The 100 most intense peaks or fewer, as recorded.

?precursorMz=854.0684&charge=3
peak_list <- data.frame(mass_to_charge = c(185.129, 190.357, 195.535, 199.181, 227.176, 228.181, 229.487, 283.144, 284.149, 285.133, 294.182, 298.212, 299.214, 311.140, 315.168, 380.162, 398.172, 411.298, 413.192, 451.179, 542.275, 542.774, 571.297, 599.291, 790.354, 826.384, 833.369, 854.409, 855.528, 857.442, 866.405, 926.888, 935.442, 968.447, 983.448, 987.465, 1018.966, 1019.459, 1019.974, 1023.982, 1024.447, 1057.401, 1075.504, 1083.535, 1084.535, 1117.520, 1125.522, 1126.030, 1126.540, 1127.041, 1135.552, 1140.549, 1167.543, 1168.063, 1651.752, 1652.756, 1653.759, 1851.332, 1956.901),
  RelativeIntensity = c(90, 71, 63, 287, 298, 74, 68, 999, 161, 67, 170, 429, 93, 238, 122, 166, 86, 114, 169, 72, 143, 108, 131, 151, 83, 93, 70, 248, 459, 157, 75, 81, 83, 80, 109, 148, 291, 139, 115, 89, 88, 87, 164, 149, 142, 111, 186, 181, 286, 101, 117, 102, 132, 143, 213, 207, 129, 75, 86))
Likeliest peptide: FYSVQFHPEGNNGPEDTSFLFK, 90%
Modifications: none
Elemental formula: C119H162N28O36
Matched intensity: 50%
Bonds covered: 8 of 21
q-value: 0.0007
Measured neutral mass: 2559.183 Da
Order taken from the database: F1-Y2, V4-Q5, F6-H7, P8-N12, P14-E15, D16-L20, F21-K22
Peak identities:
| m/z | ion |
|---|---|
| 294.182 | y2 |
| 857.442 | y7 |
| 1083.535 | y9 |
| 542.275 | y9++ |
| 1140.549 | y10 |
| 1651.752 | y15 |
| 826.384 | y15++ |
| 968.447 | y17++ |
| 1125.522 | y20++ |
| 311.140 | b2 |
| 398.172 | b3 |
| 1023.982 | y18-NH3++ |
| 380.162 | b3-H2O |
| 1117.520 | b9-H2O |
| 283.144 | a2 |
| 285.133 | FH internal |
| 315.168 | SVQ internal |
| 413.192 | QFH internal |
| 451.179 | DTSF internal |
| 284.149 | a2 isotope |
| 542.774 | y9++ isotope |
| 1084.535 | y9 isotope |
| 1126.030 | y20++ isotope |
| 1126.540 | y20++ 2nd isotope |
| 1127.041 | y20++ 3rd isotope |
| 1652.756 | y15 isotope |
| 1653.759 | y15 2nd isotope |

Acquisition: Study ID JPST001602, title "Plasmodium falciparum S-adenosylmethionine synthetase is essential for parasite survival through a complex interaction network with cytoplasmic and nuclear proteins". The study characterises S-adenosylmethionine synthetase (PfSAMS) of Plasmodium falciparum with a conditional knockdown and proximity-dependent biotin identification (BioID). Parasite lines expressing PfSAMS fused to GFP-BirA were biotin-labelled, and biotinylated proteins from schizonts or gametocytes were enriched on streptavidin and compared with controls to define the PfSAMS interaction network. The sample: organism: Plasmodium falciparum; strain: NF54; extract: streptavidin pull-down of biotinylated proteins; method: nanoLC-MS/MS Orbitrap Exploris 480 DDA positive mode. The peptides come from proteins digested with trypsin. Fragmentation method: HCD.